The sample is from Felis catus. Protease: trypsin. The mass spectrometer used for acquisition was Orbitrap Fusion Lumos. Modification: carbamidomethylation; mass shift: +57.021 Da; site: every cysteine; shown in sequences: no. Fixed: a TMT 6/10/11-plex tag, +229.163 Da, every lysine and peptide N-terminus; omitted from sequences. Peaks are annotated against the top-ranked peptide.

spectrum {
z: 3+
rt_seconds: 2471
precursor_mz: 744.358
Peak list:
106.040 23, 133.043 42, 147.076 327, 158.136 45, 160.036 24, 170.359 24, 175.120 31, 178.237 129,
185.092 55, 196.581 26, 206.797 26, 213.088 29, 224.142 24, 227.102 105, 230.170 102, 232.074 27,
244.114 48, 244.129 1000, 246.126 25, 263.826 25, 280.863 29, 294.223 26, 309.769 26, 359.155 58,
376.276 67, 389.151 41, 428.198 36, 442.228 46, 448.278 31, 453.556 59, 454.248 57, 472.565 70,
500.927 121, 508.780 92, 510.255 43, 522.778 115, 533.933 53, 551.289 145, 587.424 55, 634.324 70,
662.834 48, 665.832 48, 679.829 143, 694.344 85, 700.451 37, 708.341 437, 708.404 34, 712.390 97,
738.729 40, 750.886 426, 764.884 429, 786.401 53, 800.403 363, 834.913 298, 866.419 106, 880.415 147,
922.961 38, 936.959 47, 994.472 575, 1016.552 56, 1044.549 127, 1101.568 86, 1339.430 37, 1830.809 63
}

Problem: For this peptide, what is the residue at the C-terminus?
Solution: Glutamine [Q].

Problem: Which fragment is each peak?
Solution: 133.043 [C(cam) immonium]; 147.076 [y1]; 185.092 [int(DP-CO)]; 213.088 [int(DP)]; 227.102 [y2-NH3]; 230.170 [cleaved tag]; 232.074 [int(AC)]; 244.129 [y2]; 359.155 [y3]; 389.151 [int(CLD)]; 428.198 [int(PCGL)]; 454.248 [b3²⁺]; 522.778 [b4²⁺]; 551.289 [b5²⁺]; 587.424 [b1]; 679.829 [b7²⁺]; 708.341 [b8²⁺]; 764.884 [b9²⁺]; 800.403 [b10²⁺]; 880.415 [b11²⁺]; 936.959 [b12²⁺]; 994.472 [b13²⁺]; 1016.552 [a4]; 1044.549 [b4]; 1101.568 [b5]

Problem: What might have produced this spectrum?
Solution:
  KCCHGPCGLACLDPQ 0.99

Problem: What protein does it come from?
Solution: Peptidase inhibitor 3 (PI3, A0ABI7Y5Y4), residues 222 to 236 (other genes whose proteins hold it: 1).

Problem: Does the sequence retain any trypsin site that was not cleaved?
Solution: The sequence shows 1: after K1.

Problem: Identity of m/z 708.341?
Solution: That's b8²⁺ at m/z 708.341, in other words the first 8 residues (KCCHGPCG), charge 2+.

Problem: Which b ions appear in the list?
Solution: b1, b3, b4, b5, b7, b8, b9, b10, b11, b12 and b13.